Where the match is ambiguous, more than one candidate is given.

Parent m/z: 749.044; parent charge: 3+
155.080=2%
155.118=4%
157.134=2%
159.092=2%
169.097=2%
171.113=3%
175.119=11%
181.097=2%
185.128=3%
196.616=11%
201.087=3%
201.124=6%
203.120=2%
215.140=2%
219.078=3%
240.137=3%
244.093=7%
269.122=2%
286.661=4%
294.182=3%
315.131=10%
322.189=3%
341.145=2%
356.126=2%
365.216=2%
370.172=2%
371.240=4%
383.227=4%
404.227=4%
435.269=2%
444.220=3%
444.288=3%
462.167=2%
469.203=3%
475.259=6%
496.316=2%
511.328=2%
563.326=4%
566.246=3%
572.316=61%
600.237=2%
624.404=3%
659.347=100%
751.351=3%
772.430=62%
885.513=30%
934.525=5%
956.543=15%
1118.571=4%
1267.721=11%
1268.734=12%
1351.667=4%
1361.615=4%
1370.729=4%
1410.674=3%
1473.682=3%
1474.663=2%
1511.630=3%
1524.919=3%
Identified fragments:
157.134,int LA-CO
169.097,int PA
175.119,y1
185.128,int LA
201.087,int EA
201.124,int IS
215.140,int TL
219.078,int AM(ox)
244.093,b3
286.661,y6^2+
315.131,b4
383.227,int PTLA
404.227,y4
462.167,b5
469.203,b6-CH4SO
475.259,y5
496.316,int PTLAL
572.316,y6
659.347,y7
772.430,y8
885.513,y9
956.543,y10
1267.721,y13
1268.734,y13 isotope
1473.682,b15
Peptide: GGEAM(ox)AMGEKPTLALISPAASAR (prob. 80%); alternatively GGEAMAM(ox)GEKPTLALISPAASAR (prob. 10%)
The site of the modification is ambiguous.

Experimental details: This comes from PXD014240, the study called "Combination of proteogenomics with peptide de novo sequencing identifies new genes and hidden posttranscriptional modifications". This one is from Sordaria macrospora. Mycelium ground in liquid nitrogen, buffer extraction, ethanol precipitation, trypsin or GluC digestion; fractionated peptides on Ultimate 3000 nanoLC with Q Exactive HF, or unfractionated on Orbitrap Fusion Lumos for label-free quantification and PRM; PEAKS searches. Experimental condition: strain: R19027 (wild type); genotype: wild type; genome: PRJNA391581; material: mycelium; time: 7 days; medium: BMM liquid medium; method: trypsin digestion, pH 8. The peptides result from digestion with trypsin.